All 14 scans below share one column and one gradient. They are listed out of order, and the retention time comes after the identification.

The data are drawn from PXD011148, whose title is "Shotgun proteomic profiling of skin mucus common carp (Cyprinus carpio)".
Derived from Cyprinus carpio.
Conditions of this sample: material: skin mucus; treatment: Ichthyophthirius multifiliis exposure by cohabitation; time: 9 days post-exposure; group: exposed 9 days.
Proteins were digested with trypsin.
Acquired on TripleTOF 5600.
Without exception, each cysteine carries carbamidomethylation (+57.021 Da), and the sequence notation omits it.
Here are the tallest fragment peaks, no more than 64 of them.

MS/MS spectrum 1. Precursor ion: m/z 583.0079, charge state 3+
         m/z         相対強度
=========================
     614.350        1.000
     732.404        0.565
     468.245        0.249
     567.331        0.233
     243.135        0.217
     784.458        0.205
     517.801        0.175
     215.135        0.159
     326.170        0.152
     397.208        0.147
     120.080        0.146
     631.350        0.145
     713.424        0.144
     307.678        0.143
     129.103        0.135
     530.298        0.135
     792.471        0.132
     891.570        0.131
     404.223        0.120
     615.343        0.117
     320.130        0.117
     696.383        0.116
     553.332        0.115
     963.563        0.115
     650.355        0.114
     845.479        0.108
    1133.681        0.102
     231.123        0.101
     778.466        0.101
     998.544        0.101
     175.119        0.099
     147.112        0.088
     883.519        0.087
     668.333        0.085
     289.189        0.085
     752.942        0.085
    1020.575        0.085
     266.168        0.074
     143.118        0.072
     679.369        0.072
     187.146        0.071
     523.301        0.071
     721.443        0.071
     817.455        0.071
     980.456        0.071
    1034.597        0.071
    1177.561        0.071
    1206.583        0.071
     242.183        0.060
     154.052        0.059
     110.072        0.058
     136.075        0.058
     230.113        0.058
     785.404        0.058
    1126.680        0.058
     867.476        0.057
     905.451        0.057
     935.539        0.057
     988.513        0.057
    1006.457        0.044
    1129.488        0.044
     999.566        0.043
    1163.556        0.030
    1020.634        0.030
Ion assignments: 147.112 [y1 +K], 289.189 [y3 +AA], 614.350 [y6 +PLD], 307.678 [y6^2+], 713.424 [y7 +V], 784.458 [y8 +A], 883.519 [y9 +V], 998.544 [y10 +D], 752.942 [y14^2+], 817.455 [y15^2+ +E], 243.135 [b2 +LE], 963.563 [b8], 1034.597 [b9 +A], 517.801 [b9^2+], 1133.681 [b10 +V], 567.331 [b10^2+], 129.103 [y1-18], 696.383 [y7-17], 215.135 [a2], 326.170 [PLD internal], 397.208 [PLDA internal], 468.245 [PLDAA internal], 110.072 [immonium H]
Putative peptide: LELKHKDVAVPLDAAK (99%)
Elution time: 29.6 minutes

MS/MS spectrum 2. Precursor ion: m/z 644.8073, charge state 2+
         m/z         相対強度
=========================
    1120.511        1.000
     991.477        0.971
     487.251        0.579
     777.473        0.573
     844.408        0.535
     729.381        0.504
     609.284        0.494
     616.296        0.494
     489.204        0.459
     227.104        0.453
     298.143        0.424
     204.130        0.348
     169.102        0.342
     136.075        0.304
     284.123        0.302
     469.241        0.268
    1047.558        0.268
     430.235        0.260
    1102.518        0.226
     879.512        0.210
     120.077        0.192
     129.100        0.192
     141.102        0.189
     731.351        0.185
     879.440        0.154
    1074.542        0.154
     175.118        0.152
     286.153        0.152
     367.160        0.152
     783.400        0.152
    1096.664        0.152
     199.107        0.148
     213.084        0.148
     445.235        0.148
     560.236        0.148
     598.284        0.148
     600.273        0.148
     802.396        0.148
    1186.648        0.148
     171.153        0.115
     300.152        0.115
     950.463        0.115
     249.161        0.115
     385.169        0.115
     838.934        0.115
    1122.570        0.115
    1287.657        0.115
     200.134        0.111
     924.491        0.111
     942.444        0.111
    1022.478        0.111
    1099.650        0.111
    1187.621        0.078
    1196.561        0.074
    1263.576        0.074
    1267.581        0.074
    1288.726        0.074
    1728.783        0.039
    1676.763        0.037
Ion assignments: 430.235 [y4], 487.251 [y5 +G], 616.296 [y6 +E], 729.381 [y7 +I], 844.408 [y8 +D], 991.477 [y9 +F], 1120.511 [y10 +E], 609.284 [y11^2+ +P], 298.143 [b3 +APE], 560.236 [b5 +FD], 469.241 [y5-18], 598.284 [y6-18], 1102.518 [y10-18], 600.273 [y11-18^2+], 141.102 [a2], 199.107 [PE-28 internal], 227.104 [PE internal], 284.123 [EGP internal], 489.204 [PEFD internal]
Putative peptide: APEFDIEGPEGK (99%)
Elution time: 37.0 minutes

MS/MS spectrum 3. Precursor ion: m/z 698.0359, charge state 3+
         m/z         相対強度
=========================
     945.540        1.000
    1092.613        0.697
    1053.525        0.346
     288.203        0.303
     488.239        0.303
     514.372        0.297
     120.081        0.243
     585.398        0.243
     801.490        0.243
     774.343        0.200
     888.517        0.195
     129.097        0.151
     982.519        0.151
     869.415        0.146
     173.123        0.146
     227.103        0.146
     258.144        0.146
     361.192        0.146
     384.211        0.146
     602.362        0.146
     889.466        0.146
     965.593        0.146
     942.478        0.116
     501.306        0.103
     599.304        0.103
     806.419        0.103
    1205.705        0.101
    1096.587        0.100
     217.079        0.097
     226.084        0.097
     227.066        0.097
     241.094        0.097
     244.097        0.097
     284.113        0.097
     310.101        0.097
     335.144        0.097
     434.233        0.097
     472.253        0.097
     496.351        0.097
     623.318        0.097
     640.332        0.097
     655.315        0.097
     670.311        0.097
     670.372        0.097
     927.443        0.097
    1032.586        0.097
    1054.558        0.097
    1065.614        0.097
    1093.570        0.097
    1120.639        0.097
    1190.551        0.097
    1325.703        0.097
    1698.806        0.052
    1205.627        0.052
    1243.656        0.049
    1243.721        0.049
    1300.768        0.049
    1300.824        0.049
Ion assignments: 288.203 [y2 +LR], 514.372 [y4 +LL], 585.398 [y5 +A], 801.490 [y7 +SE], 888.517 [y8 +S], 945.540 [y9 +G], 1092.613 [y10 +F], 1205.705 [y11 +L], 244.097 [b2 +DQ], 1300.768 [y12-18], 226.084 [b2-18], 227.066 [b2-17], 869.415 [b8-18], 120.081 [immonium F]
Putative peptide: DQATETQLLFGSSEALLLR (99%)
Elution time: 100.2 minutes

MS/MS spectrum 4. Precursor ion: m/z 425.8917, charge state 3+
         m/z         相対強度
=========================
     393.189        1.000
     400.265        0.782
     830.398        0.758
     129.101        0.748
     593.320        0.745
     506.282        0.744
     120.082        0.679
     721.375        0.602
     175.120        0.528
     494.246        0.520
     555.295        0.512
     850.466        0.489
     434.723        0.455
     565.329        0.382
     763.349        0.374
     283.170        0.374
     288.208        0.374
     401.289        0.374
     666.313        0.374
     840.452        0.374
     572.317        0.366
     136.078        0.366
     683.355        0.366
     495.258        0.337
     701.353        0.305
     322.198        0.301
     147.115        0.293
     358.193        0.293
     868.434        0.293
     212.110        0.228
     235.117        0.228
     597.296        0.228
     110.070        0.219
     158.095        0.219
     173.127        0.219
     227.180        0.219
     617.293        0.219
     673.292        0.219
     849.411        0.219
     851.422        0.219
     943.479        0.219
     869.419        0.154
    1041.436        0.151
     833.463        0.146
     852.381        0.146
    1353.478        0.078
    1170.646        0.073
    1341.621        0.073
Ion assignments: 147.115 [y1 +K], 555.295 [y4 +FFN], 683.355 [y5 +Q], 212.110 [b3^2+ +HRE], 494.246 [b4 +A], 593.320 [b5 +V], 721.375 [b6 +Q], 868.434 [b7 +F], 434.723 [b7^2+], 666.313 [y5-17], 851.422 [b7-17], 840.452 [a7], 110.070 [immonium H], 120.082 [immonium F]
Putative peptide: HREAVQFFNK (99%)
Elution time: 19.8 minutes

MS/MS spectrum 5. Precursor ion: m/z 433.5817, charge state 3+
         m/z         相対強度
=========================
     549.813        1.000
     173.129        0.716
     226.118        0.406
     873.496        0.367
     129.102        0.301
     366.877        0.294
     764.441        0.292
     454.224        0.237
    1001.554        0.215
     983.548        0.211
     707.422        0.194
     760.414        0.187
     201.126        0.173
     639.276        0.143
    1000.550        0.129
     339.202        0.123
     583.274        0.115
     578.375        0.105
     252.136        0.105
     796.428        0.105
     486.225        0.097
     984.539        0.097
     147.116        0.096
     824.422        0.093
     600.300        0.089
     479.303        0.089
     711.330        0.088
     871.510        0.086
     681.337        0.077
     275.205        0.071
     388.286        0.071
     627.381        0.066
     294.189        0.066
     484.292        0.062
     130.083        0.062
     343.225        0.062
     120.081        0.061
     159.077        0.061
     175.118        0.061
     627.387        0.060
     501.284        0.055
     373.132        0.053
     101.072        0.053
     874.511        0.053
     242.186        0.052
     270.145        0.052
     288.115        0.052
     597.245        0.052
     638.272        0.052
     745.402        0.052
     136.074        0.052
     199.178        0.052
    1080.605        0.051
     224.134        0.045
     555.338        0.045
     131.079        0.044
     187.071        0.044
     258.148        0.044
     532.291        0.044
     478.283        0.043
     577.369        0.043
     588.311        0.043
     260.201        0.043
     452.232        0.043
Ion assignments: 275.205 [y2 +KK], 388.286 [y3 +I], 760.414 [y6 +DEQ], 873.496 [y7 +L], 1001.554 [y8 +Q], 501.284 [y8^2+], 549.813 [y9^2+ +P], 366.877 [y9^3+], 201.126 [b2 +SL], 129.102 [y1-18], 130.083 [y1-17], 627.381 [y5-18], 983.548 [y8-18], 984.539 [y8-17], 1080.605 [y9-18], 173.129 [a2], 226.118 [PQ internal], 242.186 [IK internal], 339.202 [LPQ internal], 373.132 [DEQ internal], 454.224 [PQLD internal], 711.330 [PQLDEQ internal], 101.072 [immonium Q]
Putative peptide: SLPQLDEQIKK (99%)
Elution time: 25.3 minutes

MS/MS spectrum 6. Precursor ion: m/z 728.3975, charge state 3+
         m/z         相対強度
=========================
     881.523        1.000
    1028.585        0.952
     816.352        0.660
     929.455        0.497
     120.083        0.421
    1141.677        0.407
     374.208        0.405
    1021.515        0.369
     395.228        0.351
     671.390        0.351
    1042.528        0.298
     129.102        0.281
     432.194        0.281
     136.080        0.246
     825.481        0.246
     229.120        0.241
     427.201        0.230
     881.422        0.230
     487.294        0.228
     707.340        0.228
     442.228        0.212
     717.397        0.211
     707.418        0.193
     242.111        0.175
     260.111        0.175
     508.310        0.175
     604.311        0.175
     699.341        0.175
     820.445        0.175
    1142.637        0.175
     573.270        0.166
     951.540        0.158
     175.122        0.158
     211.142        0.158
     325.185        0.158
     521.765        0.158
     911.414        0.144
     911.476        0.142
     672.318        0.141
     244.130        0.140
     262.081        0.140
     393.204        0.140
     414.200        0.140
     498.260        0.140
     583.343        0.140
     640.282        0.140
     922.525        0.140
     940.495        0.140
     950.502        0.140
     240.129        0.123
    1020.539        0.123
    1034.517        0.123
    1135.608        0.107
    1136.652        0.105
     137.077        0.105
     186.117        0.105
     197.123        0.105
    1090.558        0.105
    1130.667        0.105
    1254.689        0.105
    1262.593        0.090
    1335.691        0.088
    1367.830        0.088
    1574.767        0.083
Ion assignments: 395.228 [y3 +TFK], 508.310 [y4 +I], 881.523 [y7 +PIY], 1028.585 [y8 +F], 1141.677 [y9 +L], 1367.830 [y11 +LL], 262.081 [b2 +CT], 432.194 [b4 +VA], 816.352 [b8], 929.455 [b9 +L], 1042.528 [b10 +L], 129.102 [y1-18], 640.282 [b6-18], 911.414 [b9-18], 374.208 [PIY internal], 487.294 [PIYI internal], 498.260 [PETGL internal], 120.083 [immonium F]
Putative peptide: CTVAPETGLLLFPIYITFK (99%)
Elution time: 120.3 minutes

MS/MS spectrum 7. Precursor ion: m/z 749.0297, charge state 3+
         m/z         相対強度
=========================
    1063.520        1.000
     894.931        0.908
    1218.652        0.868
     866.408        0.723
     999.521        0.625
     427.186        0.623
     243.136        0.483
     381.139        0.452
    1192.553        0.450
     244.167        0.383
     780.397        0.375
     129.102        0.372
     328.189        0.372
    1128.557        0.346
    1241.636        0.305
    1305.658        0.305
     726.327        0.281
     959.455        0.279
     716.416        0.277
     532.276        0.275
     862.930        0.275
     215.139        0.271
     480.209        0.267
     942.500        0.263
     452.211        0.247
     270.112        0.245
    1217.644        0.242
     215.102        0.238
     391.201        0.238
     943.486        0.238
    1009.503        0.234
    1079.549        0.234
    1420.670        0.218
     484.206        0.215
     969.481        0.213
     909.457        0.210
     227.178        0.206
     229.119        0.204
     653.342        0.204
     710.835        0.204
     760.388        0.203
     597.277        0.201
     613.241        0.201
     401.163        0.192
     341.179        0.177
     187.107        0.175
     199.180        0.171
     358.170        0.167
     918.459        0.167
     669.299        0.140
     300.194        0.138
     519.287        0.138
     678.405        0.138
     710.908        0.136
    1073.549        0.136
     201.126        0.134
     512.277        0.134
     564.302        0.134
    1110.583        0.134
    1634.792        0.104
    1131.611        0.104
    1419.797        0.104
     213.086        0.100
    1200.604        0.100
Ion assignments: 244.167 [y2 +PK], 391.201 [y3 +M(ox)], 519.287 [y4 +K], 780.397 [y7 +GGF], 909.457 [y8 +E], 1063.520 [y10 +GP], 532.276 [y10^2+], 1192.553 [y11 +E], 1305.658 [y12 +I], 653.342 [y12^2+], 1420.670 [y13 +D], 710.835 [y13^2+], 760.388 [y14^2+ +V], 1634.792 [y15 +D], 866.408 [y16^2+ +P], 894.931 [y17^2+ +G], 959.455 [y18^2+ +E], 215.102 [b2 +VD], 328.189 [b3 +I], 726.327 [b7], 129.102 [y1-18], 942.500 [y9-64], 999.521 [y10-64], 862.930 [y17-64^2+], 187.107 [a2], 300.194 [a3], 213.086 [PD internal], 215.139 [IE-28 internal], 229.119 [DI internal], 243.136 [IE internal], 427.186 [PDVD internal]
Putative peptide: VDIEGPDVDIEGPEGGFKM(ox)PK (99%)
Elution time: 54.9 minutes

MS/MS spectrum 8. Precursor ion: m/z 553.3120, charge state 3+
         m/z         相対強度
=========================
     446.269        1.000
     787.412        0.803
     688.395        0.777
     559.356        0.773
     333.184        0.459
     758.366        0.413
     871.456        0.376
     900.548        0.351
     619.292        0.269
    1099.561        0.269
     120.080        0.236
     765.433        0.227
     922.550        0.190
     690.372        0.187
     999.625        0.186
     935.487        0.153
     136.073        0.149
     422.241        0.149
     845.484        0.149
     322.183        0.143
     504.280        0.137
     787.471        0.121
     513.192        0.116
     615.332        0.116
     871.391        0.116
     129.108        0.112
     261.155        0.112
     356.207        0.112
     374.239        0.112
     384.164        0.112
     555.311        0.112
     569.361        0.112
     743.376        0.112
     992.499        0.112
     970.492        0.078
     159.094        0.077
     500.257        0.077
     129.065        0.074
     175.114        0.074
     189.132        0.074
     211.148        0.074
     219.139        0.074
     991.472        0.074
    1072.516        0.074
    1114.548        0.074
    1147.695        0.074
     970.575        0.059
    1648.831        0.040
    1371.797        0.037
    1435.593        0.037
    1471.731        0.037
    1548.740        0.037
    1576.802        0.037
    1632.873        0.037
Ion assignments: 333.184 [y3 +ASR], 446.269 [y4 +L], 559.356 [y5 +I], 688.395 [y6 +E], 787.471 [y7 +V], 900.548 [y8 +L], 999.625 [y9 +V], 1371.797 [y12 +DEK], 765.433 [y14^2+ +GT], 129.065 [b2 +GA], 758.366 [b8], 871.456 [b9 +L], 1099.561 [b11 +VE], 513.192 [b6-18], 690.372 [b14-17^2+]
Putative peptide: GAGTDEKVLVEILASR (99%)
Elution time: 67.2 minutes

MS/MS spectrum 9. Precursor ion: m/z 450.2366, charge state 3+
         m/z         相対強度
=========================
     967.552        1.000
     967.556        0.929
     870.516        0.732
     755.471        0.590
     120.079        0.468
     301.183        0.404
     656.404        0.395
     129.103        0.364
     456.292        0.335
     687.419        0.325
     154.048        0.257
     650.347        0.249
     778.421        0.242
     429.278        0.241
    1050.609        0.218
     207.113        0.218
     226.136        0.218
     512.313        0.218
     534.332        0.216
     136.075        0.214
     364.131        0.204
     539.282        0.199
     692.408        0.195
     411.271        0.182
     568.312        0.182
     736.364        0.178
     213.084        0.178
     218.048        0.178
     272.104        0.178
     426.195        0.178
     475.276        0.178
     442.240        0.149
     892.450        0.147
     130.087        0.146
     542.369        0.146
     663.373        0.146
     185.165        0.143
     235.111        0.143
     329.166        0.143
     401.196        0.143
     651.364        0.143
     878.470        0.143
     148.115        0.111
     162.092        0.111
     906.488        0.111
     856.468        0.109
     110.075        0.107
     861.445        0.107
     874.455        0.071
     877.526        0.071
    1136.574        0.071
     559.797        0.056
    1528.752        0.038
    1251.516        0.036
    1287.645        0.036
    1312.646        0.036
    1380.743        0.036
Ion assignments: 301.183 [y3 +GPK], 429.278 [y4 +K], 542.369 [y5 +L], 656.404 [y6 +N], 755.471 [y7 +V], 870.516 [y8 +D], 967.556 [y9 +P], 235.111 [b2 +FS], 129.103 [y1-18], 130.087 [y1-17], 411.271 [y4-18], 475.276 [y9-18^2+], 364.131 [b3-18], 207.113 [a2], 426.195 [PDVN internal], 539.282 [PDVNL internal], 120.079 [immonium F]
Putative peptide: FSM(ox)PDVNLKGPK (99%)
Elution time: 25.2 minutes

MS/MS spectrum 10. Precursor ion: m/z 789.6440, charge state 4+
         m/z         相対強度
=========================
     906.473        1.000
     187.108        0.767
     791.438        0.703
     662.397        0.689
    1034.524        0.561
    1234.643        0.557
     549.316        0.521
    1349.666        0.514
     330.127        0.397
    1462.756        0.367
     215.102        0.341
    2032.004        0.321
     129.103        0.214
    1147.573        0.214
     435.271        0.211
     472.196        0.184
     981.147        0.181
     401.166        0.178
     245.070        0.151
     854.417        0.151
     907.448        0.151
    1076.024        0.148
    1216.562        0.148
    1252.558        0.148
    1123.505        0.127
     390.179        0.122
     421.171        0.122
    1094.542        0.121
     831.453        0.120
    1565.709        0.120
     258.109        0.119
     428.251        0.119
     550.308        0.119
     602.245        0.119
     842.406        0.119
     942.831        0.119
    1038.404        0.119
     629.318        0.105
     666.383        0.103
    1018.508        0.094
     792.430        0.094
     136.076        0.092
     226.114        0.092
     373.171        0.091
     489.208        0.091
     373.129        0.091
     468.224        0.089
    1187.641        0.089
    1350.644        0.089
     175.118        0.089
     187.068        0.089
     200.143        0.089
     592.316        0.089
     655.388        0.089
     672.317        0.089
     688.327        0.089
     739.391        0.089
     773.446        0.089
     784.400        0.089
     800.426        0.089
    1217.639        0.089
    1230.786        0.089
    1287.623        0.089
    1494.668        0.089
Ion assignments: 175.118 [y1 +R], 435.271 [y3 +FL], 549.316 [y4 +N], 662.397 [y5 +I], 791.438 [y6 +E], 906.473 [y7 +D], 1034.524 [y8 +Q], 1234.643 [y10 +SL], 1349.666 [y11 +D], 1462.756 [y12 +L], 831.453 [y14^2+ +AK], 1187.641 [y20^2+], 942.831 [y24^3+], 981.147 [y25^3+ +D], 215.102 [b2 +DV], 330.127 [b3 +D], 401.166 [b4 +A], 472.196 [b5 +A], 1123.505 [b10], 1252.558 [b11 +E], 1494.668 [b13 +LE], 1565.709 [b14 +A], 773.446 [y6-18], 1217.639 [y10-17], 187.108 [a2], 373.171 [a4], 258.109 [DAA internal], 390.179 [M(ox)NK internal], 421.171 [DAAY internal], 428.251 [AKLD internal], 136.076 [immonium Y]
Putative peptide: DVDAAYM(ox)NKVELEAKLDSLQDEINFLR (99%)
Elution time: 96.3 minutes

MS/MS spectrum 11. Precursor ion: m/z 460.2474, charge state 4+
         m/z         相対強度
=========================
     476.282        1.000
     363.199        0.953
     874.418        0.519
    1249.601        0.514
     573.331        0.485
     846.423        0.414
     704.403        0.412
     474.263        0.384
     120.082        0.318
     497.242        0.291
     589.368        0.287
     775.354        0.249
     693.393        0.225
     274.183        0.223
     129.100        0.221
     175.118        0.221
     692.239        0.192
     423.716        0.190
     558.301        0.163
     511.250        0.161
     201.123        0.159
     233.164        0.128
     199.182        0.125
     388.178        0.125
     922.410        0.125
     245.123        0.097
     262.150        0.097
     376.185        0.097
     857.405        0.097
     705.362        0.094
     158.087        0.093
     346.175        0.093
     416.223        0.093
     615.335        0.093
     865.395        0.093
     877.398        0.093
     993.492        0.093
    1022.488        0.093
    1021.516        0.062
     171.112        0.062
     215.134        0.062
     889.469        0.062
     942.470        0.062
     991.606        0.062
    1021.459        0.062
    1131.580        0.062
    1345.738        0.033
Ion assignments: 175.118 [y1 +R], 262.150 [y2 +S], 363.199 [y3 +T], 476.282 [y4 +L], 589.368 [y5 +I], 704.403 [y6 +D], 558.301 [b5], 775.354 [b7 +CG], 388.178 [b7^2+], 874.418 [b8 +V], 511.250 [b9^2+ +F], 1249.601 [b11 +ID], 245.123 [y2-17], 346.175 [y3-17], 474.263 [y8-17^2+], 857.405 [b8-17], 846.423 [a8], 376.185 [FID internal], 120.082 [immonium F]
Putative peptide: RKGTDCGVFIDILTSR (99%)
Elution time: 56.1 minutes

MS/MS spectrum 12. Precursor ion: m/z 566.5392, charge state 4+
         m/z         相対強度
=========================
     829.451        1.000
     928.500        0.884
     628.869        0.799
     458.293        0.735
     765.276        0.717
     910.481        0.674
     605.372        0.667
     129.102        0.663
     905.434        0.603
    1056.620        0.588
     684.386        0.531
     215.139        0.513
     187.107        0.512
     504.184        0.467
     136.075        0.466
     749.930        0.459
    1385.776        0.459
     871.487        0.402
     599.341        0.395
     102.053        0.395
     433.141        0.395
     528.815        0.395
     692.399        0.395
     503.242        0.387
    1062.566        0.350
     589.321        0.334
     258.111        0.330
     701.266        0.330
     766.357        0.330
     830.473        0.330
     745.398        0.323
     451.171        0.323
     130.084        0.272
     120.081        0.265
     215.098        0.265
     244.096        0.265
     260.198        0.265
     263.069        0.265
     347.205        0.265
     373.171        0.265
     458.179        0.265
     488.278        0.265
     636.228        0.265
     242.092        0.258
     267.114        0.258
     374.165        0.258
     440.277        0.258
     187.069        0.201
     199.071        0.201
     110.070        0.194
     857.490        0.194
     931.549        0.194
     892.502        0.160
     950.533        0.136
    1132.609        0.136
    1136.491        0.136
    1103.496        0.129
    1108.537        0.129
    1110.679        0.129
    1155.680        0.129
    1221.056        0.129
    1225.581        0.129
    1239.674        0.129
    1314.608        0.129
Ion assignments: 260.198 [y2 +LK], 458.293 [y4 +PT], 605.372 [y5 +F], 692.399 [y6 +S], 829.451 [y7 +H], 1056.620 [y9 +KV], 528.815 [y9^2+], 1155.680 [y10 +V], 628.869 [y11^2+ +T], 1385.776 [y12 +E], 749.930 [y13^2+ +I], 871.487 [y15^2+ +NE], 263.069 [b2 +M(ox)D], 636.228 [b6], 765.276 [b7 +E], 129.102 [y1-18], 684.386 [y12-18^2+], 199.071 [b2-64], 433.141 [b4-18], 504.184 [b5-18], 215.139 [TL internal], 374.165 [STAN internal], 110.070 [immonium H], 120.081 [immonium F]
Putative peptide: M(ox)DSTANEIETVKVHSFPTLK (99%)
Elution time: 46.7 minutes

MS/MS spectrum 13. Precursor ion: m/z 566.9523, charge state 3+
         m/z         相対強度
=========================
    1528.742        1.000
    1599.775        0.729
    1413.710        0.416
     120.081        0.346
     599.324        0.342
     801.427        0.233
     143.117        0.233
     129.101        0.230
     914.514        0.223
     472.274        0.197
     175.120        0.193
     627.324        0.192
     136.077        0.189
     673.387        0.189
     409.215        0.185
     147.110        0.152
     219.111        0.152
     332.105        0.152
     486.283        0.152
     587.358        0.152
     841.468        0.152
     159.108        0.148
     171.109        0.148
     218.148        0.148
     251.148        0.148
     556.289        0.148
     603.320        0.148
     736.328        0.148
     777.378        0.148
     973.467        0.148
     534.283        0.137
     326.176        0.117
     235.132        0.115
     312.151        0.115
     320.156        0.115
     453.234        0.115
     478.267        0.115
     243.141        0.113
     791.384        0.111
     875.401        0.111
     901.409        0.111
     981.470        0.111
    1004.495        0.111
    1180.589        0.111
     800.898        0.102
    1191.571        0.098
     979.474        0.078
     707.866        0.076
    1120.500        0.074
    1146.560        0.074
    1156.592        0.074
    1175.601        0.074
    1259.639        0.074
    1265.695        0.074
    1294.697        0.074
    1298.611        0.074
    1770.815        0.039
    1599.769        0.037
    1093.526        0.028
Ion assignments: 175.120 [y1 +R], 409.215 [y3 +FS], 556.289 [y4 +F], 627.324 [y5 +A], 841.468 [y7 +LT], 599.324 [y10^2+ +AER], 1413.710 [y12 +SE], 1528.742 [y13 +D], 1599.775 [y14 +A], 791.384 [y14-18^2+], 143.117 [a2], 219.111 [AF internal], 120.081 [immonium F]
Putative peptide: VADSEAERLTAFFSR (99%)
Elution time: 60.5 minutes

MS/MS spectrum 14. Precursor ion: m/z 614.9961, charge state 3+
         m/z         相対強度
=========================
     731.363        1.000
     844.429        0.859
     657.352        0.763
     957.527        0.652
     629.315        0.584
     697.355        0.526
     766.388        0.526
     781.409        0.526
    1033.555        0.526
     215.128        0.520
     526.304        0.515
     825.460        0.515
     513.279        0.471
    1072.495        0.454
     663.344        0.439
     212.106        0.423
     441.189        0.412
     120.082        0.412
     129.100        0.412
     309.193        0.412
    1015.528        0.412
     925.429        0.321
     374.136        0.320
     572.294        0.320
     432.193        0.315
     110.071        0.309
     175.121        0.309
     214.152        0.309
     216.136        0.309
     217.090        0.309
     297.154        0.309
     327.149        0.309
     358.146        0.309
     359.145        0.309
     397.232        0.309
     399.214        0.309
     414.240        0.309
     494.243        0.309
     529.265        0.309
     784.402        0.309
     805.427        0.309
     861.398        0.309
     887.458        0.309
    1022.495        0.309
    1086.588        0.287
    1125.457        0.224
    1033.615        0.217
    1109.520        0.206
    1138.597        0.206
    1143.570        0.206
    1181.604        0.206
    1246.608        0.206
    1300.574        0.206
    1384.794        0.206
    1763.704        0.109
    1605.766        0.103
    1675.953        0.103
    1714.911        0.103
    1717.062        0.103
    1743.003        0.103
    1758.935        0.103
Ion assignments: 175.121 [y1 +R], 731.363 [y6], 957.527 [y8 +II], 1086.588 [y9 +E], 1384.794 [y12 +IGK], 358.146 [b3 +GHY], 572.294 [b5 +TI], 629.315 [b6 +G], 441.189 [b4-18], 110.071 [immonium H]
Putative peptide: GHYTIGKEIIDNVLDR (99%)
Elution time: 63.1 minutes